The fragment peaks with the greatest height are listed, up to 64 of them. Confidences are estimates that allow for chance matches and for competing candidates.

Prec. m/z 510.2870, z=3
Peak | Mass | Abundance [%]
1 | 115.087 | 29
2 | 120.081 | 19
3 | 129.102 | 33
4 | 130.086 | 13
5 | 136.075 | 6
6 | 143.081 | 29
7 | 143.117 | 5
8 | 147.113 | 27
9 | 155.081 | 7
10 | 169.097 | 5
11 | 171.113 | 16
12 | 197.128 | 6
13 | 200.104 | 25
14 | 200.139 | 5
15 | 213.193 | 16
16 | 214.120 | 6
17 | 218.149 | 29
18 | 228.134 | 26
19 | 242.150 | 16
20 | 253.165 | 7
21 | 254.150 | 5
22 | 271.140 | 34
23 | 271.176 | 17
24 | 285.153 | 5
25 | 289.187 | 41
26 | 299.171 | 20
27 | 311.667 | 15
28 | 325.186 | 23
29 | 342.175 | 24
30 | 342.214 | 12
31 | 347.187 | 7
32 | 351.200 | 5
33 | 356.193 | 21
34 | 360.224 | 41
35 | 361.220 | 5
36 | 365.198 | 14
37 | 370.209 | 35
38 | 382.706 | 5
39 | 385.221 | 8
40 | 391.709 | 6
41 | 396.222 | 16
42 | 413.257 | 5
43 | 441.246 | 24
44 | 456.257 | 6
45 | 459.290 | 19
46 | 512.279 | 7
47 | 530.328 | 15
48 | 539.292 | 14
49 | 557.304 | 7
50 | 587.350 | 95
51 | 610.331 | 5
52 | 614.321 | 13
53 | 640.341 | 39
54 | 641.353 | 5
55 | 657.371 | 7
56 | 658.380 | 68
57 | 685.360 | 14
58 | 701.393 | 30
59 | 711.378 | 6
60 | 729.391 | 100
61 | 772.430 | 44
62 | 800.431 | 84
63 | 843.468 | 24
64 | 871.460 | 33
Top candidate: LRDATTAAAAGAVAAAK, confident, 99%
Modifications: none
Formula: C64H113N21O22
Precursor error: +1.5 ppm
Intensity explained: 80%
Cleavages seen: 13 of 16
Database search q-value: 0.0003
Protein match: Predicted 5' DNA nuclease, flap endonuclease-1-like, helix-3-turn-helix (H3TH) domain (SAMN04488557_1036, A0A1I7N1R6)
Residues: 190-206
Measured neutral mass: 1527.839 Da
Peaks accounted for: 147.113 is y1; 218.149 is y2; 289.187 is y3; 360.224 is y4; 459.290 is y5; 530.328 is y6; 587.350 is y7; 658.380 is y8; 385.221 is b3; 456.257 is b4; 557.304 is b5; 729.391 is b7; 365.198 is b7(2+); 800.431 is b8; 871.460 is b9; 129.102 is y1-H2O; 130.086 is y1-NH3; 200.139 is y2-H2O; 271.176 is y3-H2O; 342.214 is y4-H2O; 641.353 is y8-NH3; 253.165 is b2-NH3; 539.292 is b5-H2O; 640.341 is b6-H2O; 711.378 is b7-H2O; 356.193 is b7-H2O(2+); 391.709 is b8-H2O(2+); 701.393 is a7; 772.430 is a8; 843.468 is a9; 115.087 is internal AA-CO; 143.081 is internal AA; 143.117 is internal AV-CO; 171.113 is internal AV; 200.104 is internal AAG; 214.120 is internal AAA; 228.134 is internal GAV; 242.150 is internal AVA; 271.140 is internal AAAG; 285.153 is internal AAAA; 299.171 is internal AGAV

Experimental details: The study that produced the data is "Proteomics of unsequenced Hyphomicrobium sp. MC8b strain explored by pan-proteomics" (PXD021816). Origin (species): Hyphomicrobium sp. MC8b. Sample details: strain: MC8b; material: cells; medium: mineral minimal medium; time: exponential phase; genome: PRJEB40967. The sample was digested using trypsin. The instrument was Q Exactive HF.